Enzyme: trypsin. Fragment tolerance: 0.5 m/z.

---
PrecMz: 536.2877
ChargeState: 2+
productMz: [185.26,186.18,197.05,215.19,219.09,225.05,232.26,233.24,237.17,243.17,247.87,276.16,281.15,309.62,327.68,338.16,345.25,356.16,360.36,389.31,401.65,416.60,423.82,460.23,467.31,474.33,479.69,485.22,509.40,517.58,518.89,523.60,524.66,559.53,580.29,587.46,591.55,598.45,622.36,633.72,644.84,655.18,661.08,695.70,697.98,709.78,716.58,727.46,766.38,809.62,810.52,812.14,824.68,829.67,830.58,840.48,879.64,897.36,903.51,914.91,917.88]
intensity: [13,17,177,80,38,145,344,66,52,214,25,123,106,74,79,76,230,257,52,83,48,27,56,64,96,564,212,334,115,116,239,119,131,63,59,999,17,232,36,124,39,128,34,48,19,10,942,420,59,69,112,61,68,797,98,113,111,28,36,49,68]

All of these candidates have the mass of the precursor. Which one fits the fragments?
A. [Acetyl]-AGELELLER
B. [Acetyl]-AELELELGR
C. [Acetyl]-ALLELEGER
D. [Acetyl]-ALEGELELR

Candidate B. The counts of b and y ions that match are 3 for A, 15 for B, 2 for C and 5 for D.

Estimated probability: 85%
Marked peaks:
215.19: a2 or y2-NH3
232.26: y2
243.17: b2
338.16: b3-H2O
345.25: y3
356.16: b3
467.31: b4-H2O
474.33: y4
485.22: b4
580.29: b5-H2O
587.46: y5
598.45: b5
716.58: y6
727.46: b6
829.67: y7
830.58: y7 isotope
840.48: b7